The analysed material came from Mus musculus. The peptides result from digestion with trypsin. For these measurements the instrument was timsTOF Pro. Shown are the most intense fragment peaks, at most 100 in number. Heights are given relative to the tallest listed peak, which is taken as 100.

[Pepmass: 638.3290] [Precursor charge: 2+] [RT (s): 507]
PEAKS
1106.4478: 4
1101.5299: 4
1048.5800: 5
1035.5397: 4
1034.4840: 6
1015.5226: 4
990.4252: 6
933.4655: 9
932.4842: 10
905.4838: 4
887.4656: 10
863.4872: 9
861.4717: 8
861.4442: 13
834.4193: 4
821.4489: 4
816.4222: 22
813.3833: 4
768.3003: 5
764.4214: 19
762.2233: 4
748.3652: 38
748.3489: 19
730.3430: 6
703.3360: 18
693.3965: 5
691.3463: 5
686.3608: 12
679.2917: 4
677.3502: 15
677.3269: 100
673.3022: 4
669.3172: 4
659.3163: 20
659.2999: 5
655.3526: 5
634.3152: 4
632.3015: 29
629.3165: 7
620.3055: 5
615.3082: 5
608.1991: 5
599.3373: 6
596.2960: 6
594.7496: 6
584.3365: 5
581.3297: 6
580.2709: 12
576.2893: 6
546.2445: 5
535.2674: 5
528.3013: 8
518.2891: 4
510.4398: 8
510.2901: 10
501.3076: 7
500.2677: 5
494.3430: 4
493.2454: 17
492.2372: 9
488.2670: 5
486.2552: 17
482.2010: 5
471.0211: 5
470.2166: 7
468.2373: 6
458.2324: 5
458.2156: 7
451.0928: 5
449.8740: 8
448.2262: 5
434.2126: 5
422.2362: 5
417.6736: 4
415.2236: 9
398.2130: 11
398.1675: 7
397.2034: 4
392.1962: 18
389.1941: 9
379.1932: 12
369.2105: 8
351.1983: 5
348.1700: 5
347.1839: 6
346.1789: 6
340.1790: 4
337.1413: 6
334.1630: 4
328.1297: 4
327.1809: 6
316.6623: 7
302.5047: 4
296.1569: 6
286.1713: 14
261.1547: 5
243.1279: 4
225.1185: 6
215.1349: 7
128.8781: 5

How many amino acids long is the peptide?
The peptide has 12 residues.

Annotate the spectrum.
y3+ +MEI = 392.20 | y4+ +T = 493.25 | y5+ +S = 580.27 | y6+ +P = 677.33 | y7+ +A = 748.35 | y8+ +L = 861.44 | y9+ +A = 932.48 | b4+ = 415.22 | b5+ +L = 528.30 | b6+ +A = 599.34 | b10+ = 1015.52 | y6-H2O+ = 659.32 | y7-H2O+ = 730.34 | b5-H2O+ = 510.29 | b6-H2O+ = 581.33

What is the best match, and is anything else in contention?
EITALAPSTMEI
Match probability: 0.98

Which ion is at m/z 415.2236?
The peak at m/z 415.2236 comes from b4+, that is, the first 4 residues (EITA), charge 1+.

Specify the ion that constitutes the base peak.
The peak at m/z 677.3269 is assigned to y6+, which represents the last 6 residues (PSTMEI), charge 1+.

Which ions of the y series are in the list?
y3, y4, y5, y6, y7, y8 and y9.

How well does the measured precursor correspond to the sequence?
The calculated value is m/z 638.3287, and the resulting error is +0.5 ppm.